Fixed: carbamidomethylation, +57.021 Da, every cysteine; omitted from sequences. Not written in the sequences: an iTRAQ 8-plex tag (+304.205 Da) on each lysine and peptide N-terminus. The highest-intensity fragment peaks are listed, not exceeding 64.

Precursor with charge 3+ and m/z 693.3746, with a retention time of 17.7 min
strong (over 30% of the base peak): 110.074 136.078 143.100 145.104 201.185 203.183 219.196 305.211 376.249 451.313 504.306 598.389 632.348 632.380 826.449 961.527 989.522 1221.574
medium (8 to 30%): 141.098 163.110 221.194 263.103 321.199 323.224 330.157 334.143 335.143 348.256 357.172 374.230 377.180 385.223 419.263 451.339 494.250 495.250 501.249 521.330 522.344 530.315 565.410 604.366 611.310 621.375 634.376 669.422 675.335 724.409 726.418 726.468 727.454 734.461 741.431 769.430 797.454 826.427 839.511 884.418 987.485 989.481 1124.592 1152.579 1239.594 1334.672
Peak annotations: 451.313 [y1] | 598.389 [y2] | 669.422 [y3] | 376.249 [b1] | 504.306 [b2] | 769.430 [b4] | 385.223 [b4(2+)] | 826.449 [b5] | 989.522 [b6] | 495.250 [b6(2+)] | 1152.579 [b7] | 1239.594 [b8] | 1221.574 [b8-18] | 611.310 [b8-18(2+)] | 1334.672 [b9-18] | 348.256 [a1] | 604.366 [a3] | 741.431 [a4] | 110.074 [imm. H] | 136.078 [imm. Y] | 305.211 [whole tag]
Shortlist:
1) AQQHGYYSIGAFK 99%
Modified residues: only the fixed ones; Precursor mass error: -9.0 ppm; Matched intensity: 45%; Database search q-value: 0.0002; Neutral mass: 2077.102 Da

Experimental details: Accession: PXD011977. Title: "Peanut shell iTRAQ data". Taxon: Arachis hypogaea. Enzymatic digestion was performed using trypsin. The instrument used was TripleTOF 5600.